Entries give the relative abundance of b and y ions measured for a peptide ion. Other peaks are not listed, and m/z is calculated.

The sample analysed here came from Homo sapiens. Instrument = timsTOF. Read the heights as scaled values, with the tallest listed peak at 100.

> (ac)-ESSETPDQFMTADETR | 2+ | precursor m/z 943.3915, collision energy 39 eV
<peaks>
405.209: 54 "y3"
475.167: 48 "b4"
576.215: 68 "b5"
591.273: 40 "y5"
673.268: 27 "b6"
692.321: 28 "y6"
823.361: 36 "y7"
970.430: 100 "y8"
1063.422: 30 "b9"
1310.568: 29 "y11"
1411.616: 26 "y12"
1627.690: 49 "y14"
</peaks>

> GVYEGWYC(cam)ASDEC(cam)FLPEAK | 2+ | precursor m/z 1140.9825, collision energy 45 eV
<peaks>
218.150: 24 "y2"
444.245: 69 "y4"
692.304: 100 "b6"
704.398: 39 "y6"
1015.398: 60 "b8"
1086.435: 79 "b9"
1195.530: 69 "y10"
1288.494: 35 "b11"
</peaks>

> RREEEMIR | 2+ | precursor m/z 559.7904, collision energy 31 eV
<peaks>
442.252: 73 "b3"
548.286: 67 "y4"
571.295: 94 "b4"
677.329: 26 "y5"
700.337: 76 "b5"
806.371: 100 "y6"
831.378: 22 "b6"
944.462: 76 "b7"
962.472: 49 "y7"
</peaks>

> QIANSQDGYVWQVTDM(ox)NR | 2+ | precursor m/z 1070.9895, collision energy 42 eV
<peaks>
551.224: 42 "y4"
652.272: 100 "y5"
757.348: 33 "b7"
879.399: 37 "y7"
977.432: 58 "b9"
1065.478: 28 "y8"
1076.501: 27 "b10"
</peaks>

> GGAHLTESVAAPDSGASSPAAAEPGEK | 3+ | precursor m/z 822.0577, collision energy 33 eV
<peaks>
435.222: 59 "y9++"
436.230: 33 "b5"
462.233: 58 "b10++"
497.751: 100 "b11++"
559.272: 44 "y5"
630.309: 31 "y6"
675.818: 37 "b15++"
711.336: 47 "b16++"
735.839: 43 "y16++"
852.421: 24 "b9"
869.436: 12 "y9"
923.458: 21 "b10"
953.451: 44 "b22++"
956.468: 16 "y10"
994.495: 20 "b11"
1171.559: 47 "y13"
</peaks>

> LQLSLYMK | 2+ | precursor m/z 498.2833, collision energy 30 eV
<peaks>
278.153: 41 "y2"
441.217: 58 "y3"
554.301: 92 "y4"
641.333: 37 "y5"
754.417: 97 "y6"
882.475: 100 "y7"
</peaks>